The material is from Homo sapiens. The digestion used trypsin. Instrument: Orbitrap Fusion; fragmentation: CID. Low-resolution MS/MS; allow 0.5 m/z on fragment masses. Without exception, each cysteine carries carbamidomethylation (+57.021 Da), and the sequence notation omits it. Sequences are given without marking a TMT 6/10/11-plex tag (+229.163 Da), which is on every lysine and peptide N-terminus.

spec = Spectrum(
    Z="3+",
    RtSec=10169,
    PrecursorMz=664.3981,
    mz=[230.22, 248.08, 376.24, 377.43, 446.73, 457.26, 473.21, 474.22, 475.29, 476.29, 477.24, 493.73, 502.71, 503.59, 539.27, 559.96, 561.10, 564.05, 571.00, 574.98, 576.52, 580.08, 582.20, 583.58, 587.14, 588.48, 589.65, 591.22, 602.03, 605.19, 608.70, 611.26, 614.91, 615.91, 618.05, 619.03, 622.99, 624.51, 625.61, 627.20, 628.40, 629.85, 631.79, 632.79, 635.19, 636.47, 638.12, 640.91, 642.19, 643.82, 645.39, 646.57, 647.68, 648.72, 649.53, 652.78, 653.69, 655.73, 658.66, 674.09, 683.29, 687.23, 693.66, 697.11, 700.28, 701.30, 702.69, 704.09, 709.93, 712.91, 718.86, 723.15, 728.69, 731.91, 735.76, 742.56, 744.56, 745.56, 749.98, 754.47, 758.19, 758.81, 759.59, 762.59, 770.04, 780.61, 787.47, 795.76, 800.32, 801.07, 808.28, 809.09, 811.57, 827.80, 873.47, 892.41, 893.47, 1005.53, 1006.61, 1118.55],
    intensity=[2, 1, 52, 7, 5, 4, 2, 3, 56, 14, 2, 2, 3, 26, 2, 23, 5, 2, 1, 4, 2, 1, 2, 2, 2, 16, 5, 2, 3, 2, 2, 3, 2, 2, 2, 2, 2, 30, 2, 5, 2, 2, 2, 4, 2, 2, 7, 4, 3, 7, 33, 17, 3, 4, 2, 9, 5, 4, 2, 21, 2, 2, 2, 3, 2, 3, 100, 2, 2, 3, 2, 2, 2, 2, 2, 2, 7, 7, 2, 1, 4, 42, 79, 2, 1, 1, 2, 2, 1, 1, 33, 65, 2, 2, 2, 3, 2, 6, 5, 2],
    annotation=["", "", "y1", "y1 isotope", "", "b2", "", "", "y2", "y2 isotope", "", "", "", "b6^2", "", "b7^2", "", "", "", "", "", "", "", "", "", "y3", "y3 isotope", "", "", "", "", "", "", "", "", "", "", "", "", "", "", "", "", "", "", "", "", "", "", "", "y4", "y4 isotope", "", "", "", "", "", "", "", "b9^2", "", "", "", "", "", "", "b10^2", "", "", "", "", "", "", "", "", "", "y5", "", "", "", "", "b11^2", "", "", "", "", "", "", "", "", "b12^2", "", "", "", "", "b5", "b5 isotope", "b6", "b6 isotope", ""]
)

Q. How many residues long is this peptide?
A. Number of residues: 13.

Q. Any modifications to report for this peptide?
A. Nope.

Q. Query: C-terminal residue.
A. K = lysine.

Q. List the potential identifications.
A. NICQFLLEVGIVK
Reliability: firm
Other possibilities: nothing close

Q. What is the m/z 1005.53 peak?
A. m/z 1005.53: b6, the first 6 residues (NICQFL), charge 1+.

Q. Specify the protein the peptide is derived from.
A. Eukaryotic translation initiation factor 1b (EIF1B, O60739), residues 92 to 104.

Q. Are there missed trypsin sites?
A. Zero missed sites.

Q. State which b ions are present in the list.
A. b2, b5, b6, b7, b9, b10, b11 and b12.